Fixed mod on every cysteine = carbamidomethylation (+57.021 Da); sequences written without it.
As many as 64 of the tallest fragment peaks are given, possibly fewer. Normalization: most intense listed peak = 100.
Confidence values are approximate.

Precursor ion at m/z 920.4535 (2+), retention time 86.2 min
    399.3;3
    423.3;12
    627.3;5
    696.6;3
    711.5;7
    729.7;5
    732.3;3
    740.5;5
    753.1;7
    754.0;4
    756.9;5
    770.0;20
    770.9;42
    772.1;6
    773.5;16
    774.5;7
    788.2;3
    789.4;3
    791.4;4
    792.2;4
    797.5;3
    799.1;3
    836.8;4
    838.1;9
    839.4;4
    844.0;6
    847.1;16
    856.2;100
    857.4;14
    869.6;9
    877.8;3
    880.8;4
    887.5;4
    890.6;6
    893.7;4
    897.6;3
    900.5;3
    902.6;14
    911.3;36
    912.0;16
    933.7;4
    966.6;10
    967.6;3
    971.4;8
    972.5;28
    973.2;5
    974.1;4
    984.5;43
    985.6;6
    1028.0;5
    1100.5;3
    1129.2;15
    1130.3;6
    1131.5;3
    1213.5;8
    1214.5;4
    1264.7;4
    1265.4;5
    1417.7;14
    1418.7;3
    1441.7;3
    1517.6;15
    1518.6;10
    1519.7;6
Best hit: ELRVELEDFNGN[Deamidated]RTF, 85% or something unlisted, 15%
Modifications: deamidation on N12 | Error: +6.8 ppm | Share of listed intensity explained: 46% | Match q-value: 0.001 | Organism: Homo sapiens | Neutral mass: 1838.892 Da | Residues whose order the peaks leave open: L2-R3, V4-E5, F9-N12, R13-T14
Ions assigned: 399.3 -> b3 | 423.3 -> y3 | 627.3 -> b5 | 740.5 -> b6 | 838.1 -> b14++ | 847.1 -> y14-H2O++ | 856.2 -> y14++ | 869.6 -> b7 | 911.3 -> prec-H2O++ | 966.6 -> b8-H2O | 971.4 -> y8 | 984.5 -> b8 | 985.6 -> b8 13C | 1100.5 -> y9 | 1213.5 -> y10 | 1214.5 -> y10 13C | 1417.7 -> b12 | 1418.7 -> b12 13C | 1441.7 -> y12

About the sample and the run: The biological source of the sample is Homo sapiens. The sample: method: Orbitrap Fusion Lumos, chymotrypsin digest, CID. Proteins were subjected to digestion with chymotrypsin. Fragmentation was done with CID. Fragment tolerance: 0.5 m/z.